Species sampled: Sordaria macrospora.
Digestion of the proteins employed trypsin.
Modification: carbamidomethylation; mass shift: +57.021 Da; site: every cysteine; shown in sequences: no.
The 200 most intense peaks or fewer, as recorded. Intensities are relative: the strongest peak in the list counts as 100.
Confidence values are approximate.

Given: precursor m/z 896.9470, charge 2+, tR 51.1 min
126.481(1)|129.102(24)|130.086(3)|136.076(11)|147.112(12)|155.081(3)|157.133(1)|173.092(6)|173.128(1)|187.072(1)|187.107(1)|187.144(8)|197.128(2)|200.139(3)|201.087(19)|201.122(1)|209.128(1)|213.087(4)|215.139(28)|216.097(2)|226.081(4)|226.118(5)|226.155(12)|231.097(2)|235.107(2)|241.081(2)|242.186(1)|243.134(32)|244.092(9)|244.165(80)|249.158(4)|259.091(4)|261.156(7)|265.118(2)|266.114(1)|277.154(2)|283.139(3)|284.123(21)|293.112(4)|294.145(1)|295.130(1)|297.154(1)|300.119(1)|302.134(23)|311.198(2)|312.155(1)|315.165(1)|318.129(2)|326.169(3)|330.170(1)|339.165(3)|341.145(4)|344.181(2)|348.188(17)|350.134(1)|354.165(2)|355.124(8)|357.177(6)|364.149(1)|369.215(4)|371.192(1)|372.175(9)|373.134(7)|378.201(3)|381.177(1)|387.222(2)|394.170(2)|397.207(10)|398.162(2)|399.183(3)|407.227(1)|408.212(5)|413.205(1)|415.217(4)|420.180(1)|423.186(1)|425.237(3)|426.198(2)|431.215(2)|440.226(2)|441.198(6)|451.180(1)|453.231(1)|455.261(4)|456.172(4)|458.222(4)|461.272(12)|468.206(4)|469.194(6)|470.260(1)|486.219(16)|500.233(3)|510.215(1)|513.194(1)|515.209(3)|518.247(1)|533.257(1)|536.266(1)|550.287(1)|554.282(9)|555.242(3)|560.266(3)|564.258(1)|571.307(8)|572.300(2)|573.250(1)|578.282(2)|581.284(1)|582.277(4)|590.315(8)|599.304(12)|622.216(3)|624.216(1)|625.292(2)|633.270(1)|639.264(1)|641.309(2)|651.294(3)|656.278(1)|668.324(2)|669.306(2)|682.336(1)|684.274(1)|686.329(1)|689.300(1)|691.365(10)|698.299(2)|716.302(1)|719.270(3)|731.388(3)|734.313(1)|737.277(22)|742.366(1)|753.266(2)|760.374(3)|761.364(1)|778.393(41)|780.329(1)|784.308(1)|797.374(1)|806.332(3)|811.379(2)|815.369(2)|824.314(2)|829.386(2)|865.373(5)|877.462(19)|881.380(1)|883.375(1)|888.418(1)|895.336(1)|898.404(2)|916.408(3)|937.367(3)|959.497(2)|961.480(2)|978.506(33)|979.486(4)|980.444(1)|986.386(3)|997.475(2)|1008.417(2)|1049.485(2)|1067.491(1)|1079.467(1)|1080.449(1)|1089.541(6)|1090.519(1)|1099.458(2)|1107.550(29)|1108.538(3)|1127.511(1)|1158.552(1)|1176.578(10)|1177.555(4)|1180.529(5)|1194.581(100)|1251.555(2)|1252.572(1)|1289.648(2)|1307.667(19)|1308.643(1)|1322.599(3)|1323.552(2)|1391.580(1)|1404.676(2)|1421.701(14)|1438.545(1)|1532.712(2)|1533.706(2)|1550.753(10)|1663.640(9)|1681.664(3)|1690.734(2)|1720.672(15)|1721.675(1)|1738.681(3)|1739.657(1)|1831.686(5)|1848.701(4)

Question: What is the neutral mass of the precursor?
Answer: Result 1791.879 Da; calc: (m/z − 1.00728) × 2.

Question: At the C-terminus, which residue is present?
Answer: Lysine, written K.

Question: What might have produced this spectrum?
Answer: LEENLSETVSTELSNK (confidence 99%)

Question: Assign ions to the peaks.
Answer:
147.112  y1+ +K
261.156  y2+ +N
348.188  y3+ +S
461.272  y4+ +L
590.315  y5+ +E
691.365  y6+ +T
778.393  y7+ +S
877.462  y8+ +V
978.506  y9+ +T
1107.550  y10+ +E
554.282  y10++
1194.581  y11+ +S
1307.667  y12+ +L
1421.701  y13+ +N
1550.753  y14+ +E
243.134  b2+ +LE
372.175  b3+ +E
486.219  b4+ +N
599.304  b5+ +L
686.329  b6+ +S
815.369  b7+ +E
129.102  y1-H2O+
130.086  y1-NH3+
572.300  y5-H2O+
761.364  y7-NH3+
961.480  y9-NH3+
1089.541  y10-H2O+
1090.519  y10-NH3+
1176.578  y11-H2O+
1177.555  y11-NH3+
1289.648  y12-H2O+
1404.676  y13-NH3+
354.165  b3-H2O+
468.206  b4-H2O+
469.194  b4-NH3+
582.277  b5-NH3+
668.324  b6-H2O+
669.306  b6-NH3+
797.374  b7-H2O+
997.475  b9-H2O+
215.139  a2+
344.181  a3+
458.222  a4+
571.307  a5+
173.128  internal LS-CO
187.107  internal VS
201.122  internal LS
213.087  internal ET-H2O
216.097  internal EN-CO
226.081  internal EN-H2O
231.097  internal ET
241.081  internal EE-H2O
244.092  internal EN
259.091  internal EE
297.154  internal NLS-H2O
300.119  internal SET-H2O
315.165  internal NLS
318.129  internal SET
339.165  internal ENL-H2O
355.124  internal EEN-H2O
357.177  internal ENL
373.134  internal EEN
431.215  internal LSET

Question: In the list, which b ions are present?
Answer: b2, b3, b4, b5, b6 and b7.